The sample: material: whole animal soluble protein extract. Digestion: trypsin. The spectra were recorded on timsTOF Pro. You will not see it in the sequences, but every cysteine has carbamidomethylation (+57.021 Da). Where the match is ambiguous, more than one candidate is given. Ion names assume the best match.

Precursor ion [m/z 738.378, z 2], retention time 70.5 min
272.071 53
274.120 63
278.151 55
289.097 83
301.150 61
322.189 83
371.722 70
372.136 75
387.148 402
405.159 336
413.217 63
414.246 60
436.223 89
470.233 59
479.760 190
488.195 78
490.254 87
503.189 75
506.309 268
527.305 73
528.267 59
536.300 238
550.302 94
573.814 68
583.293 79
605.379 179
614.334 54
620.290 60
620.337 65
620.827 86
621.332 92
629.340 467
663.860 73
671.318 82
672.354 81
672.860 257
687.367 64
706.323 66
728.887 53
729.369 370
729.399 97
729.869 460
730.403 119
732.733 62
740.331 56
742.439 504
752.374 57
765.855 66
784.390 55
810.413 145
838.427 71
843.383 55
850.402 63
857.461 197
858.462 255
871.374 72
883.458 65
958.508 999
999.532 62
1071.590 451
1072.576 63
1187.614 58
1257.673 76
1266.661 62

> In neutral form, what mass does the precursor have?
The calculation (m/z − 1.00728) × 2 returns 1474.741 Da.

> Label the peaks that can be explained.
y4 (506.309); y5 +V (605.379); y6 +H (742.439); y6++ (371.722); y7 +D (857.461); y8 +T (958.508); y8++ (479.760); y9 +L (1071.590); y9++ (536.300); y10 +W (1257.673); y10++ (629.340); y11++ +S (672.860); b3 +MSW (405.159); b7 (871.374); y10-H2O++ (620.337); y10-NH3++ (620.827); b3-H2O (387.148); a7 (843.383); parent-H2O++ (729.369); parent-NH3++ (729.869); int(SW) (274.120); y10-NH3++ isotope (621.332)

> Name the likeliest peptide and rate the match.
MSWLTDHVFAIR
Assignment confidence: secure, 99%

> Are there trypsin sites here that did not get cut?
None present.

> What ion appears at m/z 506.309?
Peak m/z 506.309 -> y4: the last 4 residues (FAIR), charge 1+.

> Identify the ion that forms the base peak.
The ion y8 accounts for m/z 958.508: the last 8 residues (TDHVFAIR), charge 1+.